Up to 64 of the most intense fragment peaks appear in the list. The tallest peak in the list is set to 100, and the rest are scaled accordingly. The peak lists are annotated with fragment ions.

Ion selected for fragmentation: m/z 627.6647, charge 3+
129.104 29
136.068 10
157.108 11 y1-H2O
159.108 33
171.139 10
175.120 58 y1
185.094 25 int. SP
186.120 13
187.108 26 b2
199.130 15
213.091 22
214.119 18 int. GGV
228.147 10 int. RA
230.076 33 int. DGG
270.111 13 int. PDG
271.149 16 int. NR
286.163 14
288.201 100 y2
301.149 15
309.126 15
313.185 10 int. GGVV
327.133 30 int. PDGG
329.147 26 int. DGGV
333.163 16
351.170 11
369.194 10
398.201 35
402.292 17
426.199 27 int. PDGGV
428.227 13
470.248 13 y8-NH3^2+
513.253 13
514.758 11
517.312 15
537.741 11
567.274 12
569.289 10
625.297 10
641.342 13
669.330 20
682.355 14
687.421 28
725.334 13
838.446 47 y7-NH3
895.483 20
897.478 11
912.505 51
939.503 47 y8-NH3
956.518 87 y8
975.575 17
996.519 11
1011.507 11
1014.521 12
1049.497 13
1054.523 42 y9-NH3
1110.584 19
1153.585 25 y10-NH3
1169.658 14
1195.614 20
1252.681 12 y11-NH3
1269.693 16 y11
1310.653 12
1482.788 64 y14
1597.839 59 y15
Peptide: VSPDGGVVVDTPNRAELR
Probability: 90%
Monoisotopic mass: 1879.9752 Da | Mass error: -1.5 ppm | Explained intensity: 55% | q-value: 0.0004 | From protein: 2-C-methyl-D-erythritol 4-phosphate cytidylyltransferase (ispD, Q8NMB8) | Position in protein: 157-174

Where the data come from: Sample source (organism): Corynebacterium glutamicum ATCC 13032. Cleavage enzyme: trypsin. Instrument: TripleTOF 6600.